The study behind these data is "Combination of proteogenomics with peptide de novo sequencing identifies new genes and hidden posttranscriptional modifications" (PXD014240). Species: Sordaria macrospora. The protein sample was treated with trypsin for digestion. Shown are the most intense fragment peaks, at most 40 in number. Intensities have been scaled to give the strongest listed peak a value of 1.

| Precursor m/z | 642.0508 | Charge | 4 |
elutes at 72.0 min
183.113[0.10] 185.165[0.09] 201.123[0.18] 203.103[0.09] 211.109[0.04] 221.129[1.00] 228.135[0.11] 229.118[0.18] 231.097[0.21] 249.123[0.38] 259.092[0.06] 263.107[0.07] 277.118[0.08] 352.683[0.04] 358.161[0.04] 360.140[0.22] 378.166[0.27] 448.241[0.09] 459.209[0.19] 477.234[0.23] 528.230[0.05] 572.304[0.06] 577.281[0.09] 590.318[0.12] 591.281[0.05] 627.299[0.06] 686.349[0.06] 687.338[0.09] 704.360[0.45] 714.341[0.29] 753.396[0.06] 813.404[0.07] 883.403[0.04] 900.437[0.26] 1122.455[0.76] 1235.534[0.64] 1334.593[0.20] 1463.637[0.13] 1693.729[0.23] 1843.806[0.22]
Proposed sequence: TFEVINPATEEVIC[+119.0041]SVHEATEK (0.90)
Modified residues: cysteinylation on C14; Precursor error: -1.3 ppm; Matched intensity: 94%; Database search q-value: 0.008; Protein: Aldehyde dehydrogenase (SMACR_08869, A0A8S8ZEQ2); Organism: Sordaria macrospora; Precursor neutral mass: 2564.174 Da; Stretches of unproven order: T1-F2, P7-A8, T9-E10, A19-K22
Explained peaks:
- 201.123: int. EV-CO
- 203.103: int. TE-CO
- 211.109: int. EV-H2O
- 221.129: a(2)
- 228.135: int. IN
- 229.118: int. EV
- 231.097: int. TE
- 249.123: b(2)
- 259.092: int. EE
- 277.118: int. FE
- 358.161: int. EEV
- 360.140: int. TEE
- 378.166: b(3)
- 448.241: y(4)
- 459.209: int. TEEV
- 477.234: b(4)
- 528.230: int. PATEE
- 572.304: b(5)-H2O
- 577.281: y(5)
- 590.318: b(5)
- 627.299: int. PATEEV
- 686.349: b(6)-H2O
- 687.338: b(6)-NH3
- 704.360: b(6)
- 714.341: y(6)
- 813.404: y(7)
- 900.437: y(8)
- 1122.455: y(9)
- 1235.534: y(10)
- 1334.593: y(11)
- 1463.637: y(12)
- 1693.729: y(14)
- 1843.806: y(16)-H2O